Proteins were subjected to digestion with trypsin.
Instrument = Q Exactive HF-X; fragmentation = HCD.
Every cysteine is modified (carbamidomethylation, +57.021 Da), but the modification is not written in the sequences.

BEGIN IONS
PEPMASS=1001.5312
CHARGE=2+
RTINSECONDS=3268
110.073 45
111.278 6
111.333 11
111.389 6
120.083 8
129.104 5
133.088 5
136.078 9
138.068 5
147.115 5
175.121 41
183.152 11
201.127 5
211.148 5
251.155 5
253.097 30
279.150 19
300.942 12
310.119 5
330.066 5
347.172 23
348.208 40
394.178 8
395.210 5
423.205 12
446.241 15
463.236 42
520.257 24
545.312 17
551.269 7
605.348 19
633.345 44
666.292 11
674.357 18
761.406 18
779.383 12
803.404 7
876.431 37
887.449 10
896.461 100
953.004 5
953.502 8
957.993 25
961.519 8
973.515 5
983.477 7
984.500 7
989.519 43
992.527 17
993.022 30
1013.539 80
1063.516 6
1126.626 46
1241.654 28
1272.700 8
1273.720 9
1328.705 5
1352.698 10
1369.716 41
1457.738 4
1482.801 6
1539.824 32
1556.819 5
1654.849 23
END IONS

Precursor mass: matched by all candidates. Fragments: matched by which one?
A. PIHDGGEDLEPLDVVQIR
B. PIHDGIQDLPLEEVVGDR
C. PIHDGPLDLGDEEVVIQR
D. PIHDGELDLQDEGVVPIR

B

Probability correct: 99%
Fragment matches:
110.07	H immonium
175.12	y1
183.15	a2
211.15	b2
251.16	int IH
253.10	int HD
310.12	int HDG
347.17	y3
348.21	b3
423.21	int IHDG
446.24	y4
463.24	b4
520.26	b5
545.31	y5
605.35	a6
633.35	b6
674.36	y6
761.41	b7
803.40	y7
876.43	b8
887.45	y16-H2O++
896.46	y16++
953.00	y17++
953.50	y17++ M+1
961.52	a9
989.52	b9
992.53	p-H2O++
993.02	p-NH3++
1013.54	y9
1126.63	y10
1241.65	y11
1328.71	b12
1352.70	y12-NH3
1369.72	y12
1457.74	b13
1482.80	y13
1539.82	y14
1556.82	b14
1654.85	y15